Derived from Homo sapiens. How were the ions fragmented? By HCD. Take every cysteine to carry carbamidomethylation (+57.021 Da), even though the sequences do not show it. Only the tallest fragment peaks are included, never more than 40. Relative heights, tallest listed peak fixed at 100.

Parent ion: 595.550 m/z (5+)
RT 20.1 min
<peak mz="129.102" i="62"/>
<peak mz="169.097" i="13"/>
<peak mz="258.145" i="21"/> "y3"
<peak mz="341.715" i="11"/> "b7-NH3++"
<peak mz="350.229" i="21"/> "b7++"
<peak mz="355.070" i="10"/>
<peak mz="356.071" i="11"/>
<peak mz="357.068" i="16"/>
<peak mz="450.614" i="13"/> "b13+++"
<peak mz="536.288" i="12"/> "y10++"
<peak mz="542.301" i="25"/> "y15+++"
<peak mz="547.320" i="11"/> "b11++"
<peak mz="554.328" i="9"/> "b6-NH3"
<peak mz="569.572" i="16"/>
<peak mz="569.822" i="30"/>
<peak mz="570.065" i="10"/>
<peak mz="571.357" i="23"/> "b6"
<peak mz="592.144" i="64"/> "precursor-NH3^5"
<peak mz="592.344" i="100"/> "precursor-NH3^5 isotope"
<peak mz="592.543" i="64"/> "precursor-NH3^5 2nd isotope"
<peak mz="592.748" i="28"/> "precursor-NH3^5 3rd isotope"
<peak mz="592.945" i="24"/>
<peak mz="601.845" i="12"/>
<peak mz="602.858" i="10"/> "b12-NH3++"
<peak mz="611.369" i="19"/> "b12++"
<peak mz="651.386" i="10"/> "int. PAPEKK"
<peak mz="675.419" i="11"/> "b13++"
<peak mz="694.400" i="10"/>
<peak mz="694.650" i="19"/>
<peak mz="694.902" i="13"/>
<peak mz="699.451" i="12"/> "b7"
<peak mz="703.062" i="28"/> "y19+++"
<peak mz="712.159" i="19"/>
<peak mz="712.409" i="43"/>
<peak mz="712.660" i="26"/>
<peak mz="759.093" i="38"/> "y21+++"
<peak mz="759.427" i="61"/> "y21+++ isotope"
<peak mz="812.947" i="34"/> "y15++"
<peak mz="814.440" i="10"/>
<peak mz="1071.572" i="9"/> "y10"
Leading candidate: KAAATKKPAPEKKPAEKKPTTEEKKPAA, fairly high
PTMs: none; Share of listed intensity explained: 65%; Backbone bonds with an ion: 8 of 27; Source protein: Large ribosomal subunit protein uL4 (RPL4, P36578); Taxon: Homo sapiens; Order not shown by the fragments: K1-K6, P8-A9, P10-E11, P14-K18, P19-K25, P26-A28